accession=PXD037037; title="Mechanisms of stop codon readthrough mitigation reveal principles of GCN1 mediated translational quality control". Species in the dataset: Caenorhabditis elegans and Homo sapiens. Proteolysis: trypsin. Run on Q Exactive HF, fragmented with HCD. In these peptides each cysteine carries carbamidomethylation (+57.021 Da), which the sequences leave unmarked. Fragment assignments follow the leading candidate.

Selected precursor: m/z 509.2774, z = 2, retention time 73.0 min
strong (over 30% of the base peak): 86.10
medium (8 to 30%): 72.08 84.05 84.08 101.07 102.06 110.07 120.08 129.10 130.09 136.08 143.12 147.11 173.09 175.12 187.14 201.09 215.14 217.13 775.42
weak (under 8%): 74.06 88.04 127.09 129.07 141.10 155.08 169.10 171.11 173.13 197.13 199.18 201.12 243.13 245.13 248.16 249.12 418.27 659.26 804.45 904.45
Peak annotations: 86.10 immonium L/I | 147.11 y1 | 215.14 a2 | 129.10 y1-H2O | 84.08 immonium K-NH3 | 130.09 y1-NH3 | 102.06 immonium E | 84.05 immonium E-H2O | 775.42 y7 | 248.16 y2 | 201.12 y4-NH3 2+ | 74.06 immonium T | 243.13 b2 | 418.27 y4 | 88.04 immonium D | 904.45 y8
Peptide: LEDELGLTK (0.99)
Mass error: +1.2 ppm | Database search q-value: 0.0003 | Source protein: NCK (Non-Catalytic region of tyrosine Kinase) adaptor protein family (nck-1, Q95PX0) | Taxon: Caenorhabditis elegans | Measured neutral mass: 1016.540 Da